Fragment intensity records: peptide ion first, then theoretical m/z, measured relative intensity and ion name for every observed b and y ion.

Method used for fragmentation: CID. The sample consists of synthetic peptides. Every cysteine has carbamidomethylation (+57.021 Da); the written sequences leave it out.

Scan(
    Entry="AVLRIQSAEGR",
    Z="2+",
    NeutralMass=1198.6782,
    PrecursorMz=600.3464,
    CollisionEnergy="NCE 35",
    MZ=np.array([1025.574, 968.552, 839.510, 768.473, 760.395, 681.441, 647.311, 564.828, 553.382, 519.252, 515.294, 513.291, 458.752, 440.298, 432.220, 384.740, 361.183, 341.224, 284.197, 232.140, 175.119]),
    ab=np.array([120, 999, 130, 70, 360, 140, 190, 60, 70, 140, 40, 30, 30, 130, 60, 10, 30, 20, 30, 490, 20]),
    ion=["b10", "b9", "b8", "b7", "y7", "b6", "y6", "y10^2+", "b5", "y5", "y9^2+", "b10^2+", "y8^2+", "b4", "y4", "b7^2+", "y3", "b6^2+", "b3", "y2", "y1"]
)

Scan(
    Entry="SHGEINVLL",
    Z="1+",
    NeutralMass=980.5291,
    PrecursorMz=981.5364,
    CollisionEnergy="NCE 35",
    MZ=np.array([850.442, 757.445, 737.358, 638.289, 524.246, 411.162]),
    ab=np.array([999, 20, 859, 120, 120, 60]),
    ion=["b8", "y7", "b7", "b6", "b5", "b4"]
)

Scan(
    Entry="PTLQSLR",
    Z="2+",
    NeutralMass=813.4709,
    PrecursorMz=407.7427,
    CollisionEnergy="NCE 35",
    MZ=np.array([717.425, 640.366, 616.378, 503.294, 440.250, 375.235, 359.216, 312.192, 308.692, 288.203, 199.108, 175.119]),
    ab=np.array([390, 10, 999, 430, 80, 250, 20, 40, 20, 40, 250, 60]),
    ion=["y6", "b6", "y5", "y4", "b4", "y3", "y6^2+", "b3", "y5^2+", "y2", "b2", "y1"]
)

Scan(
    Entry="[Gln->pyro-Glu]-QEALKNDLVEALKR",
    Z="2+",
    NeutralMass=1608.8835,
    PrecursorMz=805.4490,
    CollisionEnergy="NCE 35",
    MZ=np.array([1435.779, 1307.684, 1298.779, 1194.600, 1185.695, 1123.563, 1057.600, 994.520, 943.557, 895.452, 828.530, 782.368, 749.933, 715.446, 685.412, 667.341, 649.893, 616.378, 593.351, 553.298, 529.304, 487.335, 425.203, 416.298, 414.769, 312.119, 303.214]),
    ab=np.array([110, 40, 10, 20, 190, 40, 999, 30, 420, 20, 460, 260, 20, 270, 200, 110, 160, 310, 280, 50, 60, 230, 50, 50, 10, 40, 40]),
    ion=["b13", "b12", "y11", "b11", "y10", "b10", "y9", "b9", "y8", "b8", "y7", "b7", "y13^2+", "y6", "y12^2+", "b6", "y11^2+", "y5", "y10^2+", "b5", "y9^2+", "y4", "b4", "y3", "y7^2+", "b3", "y2"]
)

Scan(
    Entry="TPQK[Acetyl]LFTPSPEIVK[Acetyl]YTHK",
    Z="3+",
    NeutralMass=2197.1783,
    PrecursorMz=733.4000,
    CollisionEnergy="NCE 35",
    MZ=np.array([1480.805, 1441.769, 1381.736, 1340.721, 1268.652, 1243.668, 1156.636, 1139.609, 1059.583, 1042.557, 1026.544, 1000.546, 958.014, 955.525, 936.517, 930.541, 907.490, 858.472, 851.464, 825.959, 817.457, 794.922, 757.424, 740.906, 721.388, 718.388, 691.372, 670.864, 634.830, 622.338, 610.356, 578.822, 570.308, 548.283, 530.295, 497.272, 478.266, 465.774, 409.232, 385.219, 379.216, 359.698, 327.166, 305.682, 284.172]),
    ab=np.array([20, 20, 40, 130, 110, 50, 240, 30, 110, 310, 210, 140, 90, 30, 440, 260, 100, 390, 589, 30, 450, 440, 330, 70, 829, 609, 130, 849, 80, 80, 370, 999, 80, 220, 110, 190, 40, 50, 50, 100, 40, 60, 40, 10, 50]),
    ion=["b13", "y12", "b12", "y11", "b11", "y10", "y9", "b10", "y8", "b9", "b17^2+", "y16^2+", "b16^2+", "b8", "y15^2+", "y7", "b15^2+", "b7", "y14^2+", "b14^2+", "y6", "y13^2+", "b6", "b13^2+", "y12^2+", "y5", "b12^2+", "y11^2+", "b11^2+", "y10^2+", "b5", "y9^2+", "b10^2+", "y4", "y8^2+", "b4", "b8^2+", "y7^2+", "y6^2+", "y3", "b6^2+", "y5^2+", "b3", "b5^2+", "y2"]
)

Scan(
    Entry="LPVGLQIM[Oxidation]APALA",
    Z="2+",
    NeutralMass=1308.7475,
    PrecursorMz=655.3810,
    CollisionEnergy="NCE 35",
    MZ=np.array([1107.623, 1000.550, 939.533, 868.496, 830.444, 721.461, 702.385, 608.377, 589.301, 480.318, 442.266, 371.229, 203.139]),
    ab=np.array([999, 36, 571, 178, 71, 107, 36, 71, 178, 71, 143, 285, 36]),
    ion=["b11", "y10", "b9", "b8", "y8", "b7", "y7", "b6", "y6", "b5", "y5", "y4", "y2"]
)

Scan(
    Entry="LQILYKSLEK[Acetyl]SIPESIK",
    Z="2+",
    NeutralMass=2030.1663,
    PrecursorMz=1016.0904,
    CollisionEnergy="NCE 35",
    MZ=np.array([1885.068, 1790.031, 1684.952, 1676.947, 1563.863, 1458.857, 1400.800, 1345.773, 1272.705, 1258.741, 1185.672, 1088.635, 1072.589, 959.592, 943.546, 943.038, 895.519, 886.496, 846.508, 842.980, 838.977, 782.435, 773.440, 759.476, 729.932, 700.903, 686.408, 673.390, 631.381, 573.324, 536.798, 476.271, 468.318, 355.234, 347.229]),
    ab=np.array([20, 30, 40, 50, 180, 480, 320, 110, 609, 160, 190, 200, 240, 140, 370, 80, 200, 20, 110, 10, 170, 80, 260, 50, 20, 50, 120, 10, 90, 999, 40, 20, 60, 100, 100]),
    ion=["b16", "y15", "b14", "y14", "y13", "b12", "y12", "b11", "y11", "b10", "y10", "b9", "y9", "b8", "y8", "b16^2+", "y15^2+", "b15^2+", "b7", "b14^2+", "y14^2+", "y13^2+", "y7", "b6", "b12^2+", "y12^2+", "y6", "b11^2+", "b5", "y5", "y9^2+", "y4", "b4", "b3", "y3"]
)

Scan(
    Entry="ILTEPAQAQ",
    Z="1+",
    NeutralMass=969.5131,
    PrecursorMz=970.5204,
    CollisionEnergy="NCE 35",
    MZ=np.array([857.436, 824.451, 753.414, 744.352, 643.305, 625.356, 554.318, 514.262, 457.266, 417.209, 346.172, 328.223]),
    ab=np.array([20, 480, 240, 160, 90, 70, 10, 999, 20, 10, 30, 20]),
    ion=["y8", "b8", "b7", "y7", "y6", "b6", "b5", "y5", "b4", "y4", "y3", "b3"]
)

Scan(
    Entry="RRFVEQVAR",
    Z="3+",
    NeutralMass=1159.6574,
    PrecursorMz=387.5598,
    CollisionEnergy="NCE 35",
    MZ=np.array([848.462, 816.448, 701.394, 688.389, 602.326, 559.346, 502.785, 493.780, 473.283, 460.278, 458.262, 424.735, 408.727, 351.201, 345.224, 313.210, 301.666, 280.177, 246.156, 237.145, 230.643, 175.119, 173.116, 157.108]),
    ab=np.array([60, 10, 60, 20, 160, 20, 669, 709, 529, 30, 619, 10, 490, 30, 999, 50, 10, 50, 280, 30, 50, 420, 20, 100]),
    ion=["y7", "b6", "y6", "b5", "y5", "b4", "y8^2+", "b8^2+", "y4", "b3", "b7^2+", "y7^2+", "b6^2+", "y6^2+", "y3", "b2", "y5^2+", "b4^2+", "y2", "y4^2+", "b3^2+", "y1", "y3^2+", "b2^2+"]
)